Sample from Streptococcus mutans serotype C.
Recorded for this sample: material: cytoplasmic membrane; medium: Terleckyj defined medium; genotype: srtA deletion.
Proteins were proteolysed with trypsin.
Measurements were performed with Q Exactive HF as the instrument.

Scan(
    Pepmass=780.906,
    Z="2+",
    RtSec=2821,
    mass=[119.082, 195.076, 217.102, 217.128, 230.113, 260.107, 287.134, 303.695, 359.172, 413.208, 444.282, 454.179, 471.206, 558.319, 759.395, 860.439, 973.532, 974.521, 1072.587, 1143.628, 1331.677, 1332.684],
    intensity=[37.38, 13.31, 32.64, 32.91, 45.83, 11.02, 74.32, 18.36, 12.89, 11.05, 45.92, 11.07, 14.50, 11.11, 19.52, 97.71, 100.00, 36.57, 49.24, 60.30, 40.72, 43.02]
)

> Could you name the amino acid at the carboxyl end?
The residue is lysine (K).

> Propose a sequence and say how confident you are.
TQGMAVITSNNPSLK - almost certain, 99%

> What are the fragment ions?
230.113 b2 | 260.107 internal-GMA | 287.134 b3 | 359.172 internal-GMAV | 444.282 y4 | 471.206 b5-18 | 558.319 y5 | 759.395 y7 | 860.439 y8 | 973.532 y9 | 1072.587 y10 | 1143.628 y11 | 1331.677 y13 | 1332.684 y13 13C

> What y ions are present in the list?
y4, y5, y7, y8, y9, y10, y11 and y13.